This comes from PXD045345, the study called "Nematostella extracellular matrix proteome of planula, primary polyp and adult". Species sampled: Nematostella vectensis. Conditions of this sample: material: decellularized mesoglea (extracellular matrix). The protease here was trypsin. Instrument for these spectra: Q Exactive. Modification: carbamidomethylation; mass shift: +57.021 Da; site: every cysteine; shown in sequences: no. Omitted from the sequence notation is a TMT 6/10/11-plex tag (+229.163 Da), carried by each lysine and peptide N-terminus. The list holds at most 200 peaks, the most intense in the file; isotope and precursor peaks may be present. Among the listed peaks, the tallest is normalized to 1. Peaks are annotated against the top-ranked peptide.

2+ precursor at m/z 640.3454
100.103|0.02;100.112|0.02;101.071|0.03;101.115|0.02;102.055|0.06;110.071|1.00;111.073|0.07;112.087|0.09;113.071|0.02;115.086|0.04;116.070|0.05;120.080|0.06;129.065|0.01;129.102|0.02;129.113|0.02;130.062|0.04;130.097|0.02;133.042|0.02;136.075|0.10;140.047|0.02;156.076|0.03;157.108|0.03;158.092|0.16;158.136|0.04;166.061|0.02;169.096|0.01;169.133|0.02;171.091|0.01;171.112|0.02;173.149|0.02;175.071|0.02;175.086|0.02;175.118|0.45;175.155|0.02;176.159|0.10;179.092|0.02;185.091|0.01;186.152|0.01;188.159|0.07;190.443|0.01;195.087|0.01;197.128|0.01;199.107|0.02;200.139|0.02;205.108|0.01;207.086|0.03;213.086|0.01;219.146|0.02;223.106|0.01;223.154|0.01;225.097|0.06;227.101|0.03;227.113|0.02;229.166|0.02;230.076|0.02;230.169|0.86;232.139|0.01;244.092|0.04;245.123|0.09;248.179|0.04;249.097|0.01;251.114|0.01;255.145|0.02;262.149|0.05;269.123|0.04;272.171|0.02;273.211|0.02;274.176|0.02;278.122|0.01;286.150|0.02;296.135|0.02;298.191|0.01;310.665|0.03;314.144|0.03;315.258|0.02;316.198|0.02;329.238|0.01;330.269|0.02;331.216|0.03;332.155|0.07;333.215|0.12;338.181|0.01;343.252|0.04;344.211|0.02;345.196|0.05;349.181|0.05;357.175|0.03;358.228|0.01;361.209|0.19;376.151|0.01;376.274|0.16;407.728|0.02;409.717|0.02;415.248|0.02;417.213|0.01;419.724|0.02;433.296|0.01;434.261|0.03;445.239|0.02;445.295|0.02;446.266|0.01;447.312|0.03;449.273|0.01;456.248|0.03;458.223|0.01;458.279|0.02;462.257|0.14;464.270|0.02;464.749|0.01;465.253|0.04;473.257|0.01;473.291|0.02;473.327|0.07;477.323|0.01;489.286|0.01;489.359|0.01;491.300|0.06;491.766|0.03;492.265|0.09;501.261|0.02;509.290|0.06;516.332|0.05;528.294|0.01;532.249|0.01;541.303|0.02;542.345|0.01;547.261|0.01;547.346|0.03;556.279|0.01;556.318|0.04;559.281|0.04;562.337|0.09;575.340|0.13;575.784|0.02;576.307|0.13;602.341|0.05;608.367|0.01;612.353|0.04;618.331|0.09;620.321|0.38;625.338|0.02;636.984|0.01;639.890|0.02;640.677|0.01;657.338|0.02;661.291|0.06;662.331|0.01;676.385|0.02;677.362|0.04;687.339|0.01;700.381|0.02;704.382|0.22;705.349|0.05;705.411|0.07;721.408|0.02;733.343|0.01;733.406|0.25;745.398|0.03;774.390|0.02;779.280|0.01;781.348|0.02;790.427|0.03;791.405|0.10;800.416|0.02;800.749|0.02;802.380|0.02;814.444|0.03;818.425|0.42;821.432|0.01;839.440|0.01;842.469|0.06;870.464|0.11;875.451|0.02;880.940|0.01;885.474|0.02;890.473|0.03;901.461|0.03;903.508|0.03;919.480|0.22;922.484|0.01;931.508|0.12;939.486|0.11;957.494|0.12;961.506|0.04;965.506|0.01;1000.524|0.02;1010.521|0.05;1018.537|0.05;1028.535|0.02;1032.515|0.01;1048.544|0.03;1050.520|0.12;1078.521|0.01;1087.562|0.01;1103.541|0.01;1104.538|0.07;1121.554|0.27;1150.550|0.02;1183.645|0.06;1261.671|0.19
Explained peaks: {"175.118": "y1 +R", "262.149": "y2 +S", "349.181": "y3 +S", "576.307": "y5 +NL", "705.349": "y6 +E", "409.717": "y7^2 +I", "919.480": "y8 +T", "361.209": "b1 +M", "462.257": "b2 +T", "575.340": "b3 +I", "704.382": "b4 +E", "818.425": "b5 +N", "931.508": "b6 +L", "1018.537": "b7 +S", "157.108": "y1-H2O", "158.092": "y1-NH3", "245.123": "y2-NH3", "332.155": "y3-NH3", "445.239": "y4-NH3", "559.281": "y5-NH3", "687.339": "y6-H2O", "901.461": "y8-H2O", "800.416": "b5-H2O", "1000.524": "b7-H2O", "1087.562": "b8-H2O", "333.215": "a1", "434.261": "a2", "547.346": "a3", "676.385": "a4", "790.427": "a5", "903.508": "a6", "357.175": "internal-IEN", "458.223": "internal-TIEN", "102.055": "immonium E", "112.087": "immonium R-NH3", "129.113": "immonium R", "230.169": "intact tag"}
Leading candidate: MTIENLSSR
Estimated probability: 0.99
PTMs: only the fixed ones; Molecular formula: C50[13C]4H95N14[15N]O18S; Precursor error: -3.3 ppm; Intensity explained: 37%; Bond coverage: 8 of 8; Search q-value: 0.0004; Neutral mass: 1278.676 Da; Order not shown by the fragments: none